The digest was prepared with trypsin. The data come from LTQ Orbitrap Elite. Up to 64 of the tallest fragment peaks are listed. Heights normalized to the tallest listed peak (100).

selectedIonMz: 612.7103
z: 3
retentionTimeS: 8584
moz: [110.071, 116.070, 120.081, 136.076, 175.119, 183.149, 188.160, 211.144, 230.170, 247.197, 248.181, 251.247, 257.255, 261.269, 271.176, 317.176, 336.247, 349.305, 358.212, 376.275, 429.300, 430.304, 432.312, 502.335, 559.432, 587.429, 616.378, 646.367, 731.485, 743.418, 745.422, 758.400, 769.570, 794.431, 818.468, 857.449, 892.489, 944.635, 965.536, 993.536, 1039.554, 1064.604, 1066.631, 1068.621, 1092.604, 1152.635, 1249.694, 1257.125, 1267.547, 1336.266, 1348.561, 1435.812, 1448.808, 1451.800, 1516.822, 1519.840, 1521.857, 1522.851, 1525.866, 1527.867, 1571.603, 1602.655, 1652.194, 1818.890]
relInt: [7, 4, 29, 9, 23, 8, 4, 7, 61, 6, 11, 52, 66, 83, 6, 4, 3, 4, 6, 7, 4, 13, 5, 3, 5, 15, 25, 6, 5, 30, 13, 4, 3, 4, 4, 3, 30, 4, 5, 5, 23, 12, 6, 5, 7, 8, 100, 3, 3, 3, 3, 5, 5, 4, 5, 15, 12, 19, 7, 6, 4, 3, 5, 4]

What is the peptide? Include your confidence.
  [+229.1629]-K[+229.1629]PLFFEGGTILR, probability 0.99

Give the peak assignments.
y_1+	175.119
y_4+	502.335
y_6+	616.378
y_7+	745.422
y_8+	892.489
y_9+	1039.554
y_10+	1152.635
y_11+	1249.694
b_1+	587.429
b_4+	944.635
y_2-NH3+	271.176
a_1+	559.432
a_3+	769.570
int(PLF)	358.212
immonium F	120.081
tag ion	230.170

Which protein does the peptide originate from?
5'-nucleotidase (MGAL_10B049429, A0A8B6F3T1), residues 184 to 195.

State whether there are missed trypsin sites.
No missed sites.

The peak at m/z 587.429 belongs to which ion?
Peak m/z 587.429 -> b_1+: the first residue (K), charge 1+.